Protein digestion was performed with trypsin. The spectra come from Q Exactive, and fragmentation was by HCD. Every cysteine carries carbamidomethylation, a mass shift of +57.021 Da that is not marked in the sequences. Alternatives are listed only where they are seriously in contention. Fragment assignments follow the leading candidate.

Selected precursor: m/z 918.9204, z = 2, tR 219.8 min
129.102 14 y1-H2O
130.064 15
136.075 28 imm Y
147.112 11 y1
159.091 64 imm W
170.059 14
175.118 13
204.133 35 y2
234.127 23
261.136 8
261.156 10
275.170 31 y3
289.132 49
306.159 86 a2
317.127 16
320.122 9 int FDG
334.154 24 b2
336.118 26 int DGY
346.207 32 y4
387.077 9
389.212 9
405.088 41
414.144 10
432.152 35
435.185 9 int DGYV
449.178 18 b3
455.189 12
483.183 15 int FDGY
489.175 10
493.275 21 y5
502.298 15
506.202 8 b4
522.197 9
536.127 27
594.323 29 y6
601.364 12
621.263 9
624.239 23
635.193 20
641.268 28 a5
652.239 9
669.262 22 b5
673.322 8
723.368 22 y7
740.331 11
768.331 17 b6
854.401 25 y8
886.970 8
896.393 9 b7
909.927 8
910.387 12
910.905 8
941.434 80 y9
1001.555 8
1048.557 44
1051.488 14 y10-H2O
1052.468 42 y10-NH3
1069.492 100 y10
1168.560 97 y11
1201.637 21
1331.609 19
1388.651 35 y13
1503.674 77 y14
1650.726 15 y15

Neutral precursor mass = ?
(m/z − 1.00728) × 2 = 1835.826 Da.

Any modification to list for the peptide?
The answer is no.

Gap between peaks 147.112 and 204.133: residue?
The separation is 57.021, consistent with glycine (G) at residue mass 57.021.

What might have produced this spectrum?
WFDGYVQSMETFAAGK
P(correct): 99%
Alternative assignments: none close

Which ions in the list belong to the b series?
b2, b3, b4, b5, b6 and b7.

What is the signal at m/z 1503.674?
The annotation at m/z 1503.674 is y14, which stands for the last 14 residues (DGYVQSMETFAAGK), charge 1+.